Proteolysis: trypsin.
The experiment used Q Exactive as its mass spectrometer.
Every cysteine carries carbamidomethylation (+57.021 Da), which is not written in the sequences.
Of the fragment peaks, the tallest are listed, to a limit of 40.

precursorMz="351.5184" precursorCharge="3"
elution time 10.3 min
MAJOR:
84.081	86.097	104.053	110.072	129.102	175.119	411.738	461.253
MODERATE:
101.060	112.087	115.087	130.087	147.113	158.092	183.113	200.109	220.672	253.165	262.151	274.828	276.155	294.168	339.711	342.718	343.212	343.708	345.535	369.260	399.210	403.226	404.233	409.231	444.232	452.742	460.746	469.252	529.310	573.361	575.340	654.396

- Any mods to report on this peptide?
  Nope.

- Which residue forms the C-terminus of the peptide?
  R = arginine.

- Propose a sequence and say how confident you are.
  MNELRPHR
Assignment confidence: 99%

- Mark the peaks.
  175.119 (y1); 409.231 (y3); 339.711 (y5^2); 404.233 (y6^2); 461.253 (y7^2); 158.092 (y1-NH3); 294.168 (y2-H2O); 452.742 (y7-NH3^2); 86.097 (imm L/I); 104.053 (imm M); 110.072 (imm H); 112.087 (imm R-NH3)

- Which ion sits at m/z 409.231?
  You are looking at y3 at m/z 409.231, which corresponds to the last 3 residues (PHR), charge 1+.

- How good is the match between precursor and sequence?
  Error -1.1 ppm vs. calculated m/z 351.5188.

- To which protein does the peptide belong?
  ATP/GTP-binding protein (FRAAL5890, Q0RDF4), residues 356 to 363.

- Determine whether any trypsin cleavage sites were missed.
  None.